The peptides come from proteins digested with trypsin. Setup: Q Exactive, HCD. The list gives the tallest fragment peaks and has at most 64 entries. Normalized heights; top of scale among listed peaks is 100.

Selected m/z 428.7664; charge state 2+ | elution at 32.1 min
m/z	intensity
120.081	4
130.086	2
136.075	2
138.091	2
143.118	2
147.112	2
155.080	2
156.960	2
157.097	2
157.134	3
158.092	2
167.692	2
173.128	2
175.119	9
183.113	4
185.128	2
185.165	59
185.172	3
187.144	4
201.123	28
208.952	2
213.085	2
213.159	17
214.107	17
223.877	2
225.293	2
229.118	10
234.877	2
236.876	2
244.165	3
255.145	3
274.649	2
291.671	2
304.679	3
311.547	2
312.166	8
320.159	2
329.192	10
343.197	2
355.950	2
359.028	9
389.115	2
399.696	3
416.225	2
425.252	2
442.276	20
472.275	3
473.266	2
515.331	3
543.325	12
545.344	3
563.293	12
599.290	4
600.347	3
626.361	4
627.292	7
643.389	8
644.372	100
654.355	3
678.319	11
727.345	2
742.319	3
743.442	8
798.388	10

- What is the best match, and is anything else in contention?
  LVTTLGPR
How sure: 99%

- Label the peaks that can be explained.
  [(175.119, "y1"), (329.192, "y3"), (442.276, "y4"), (543.325, "y5"), (644.372, "y6"), (743.442, "y7"), (213.159, "b2"), (158.092, "y1-NH3"), (255.145, "y2-NH3"), (312.166, "y3-NH3"), (425.252, "y4-NH3"), (626.361, "y6-H2O"), (185.165, "a2"), (155.080, "int GP"), (173.128, "int VT-CO"), (183.113, "int VT-H2O"), (201.123, "int VT")]

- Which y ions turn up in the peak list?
  y1, y3, y4, y5, y6 and y7.

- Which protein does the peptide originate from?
  Adenosine kinase (THSYN_07455, A0A2K8U5I3), residues 308 to 315.

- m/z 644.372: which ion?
  That peak, m/z 644.372, is y6: the last 6 residues (TTLGPR), charge 1+.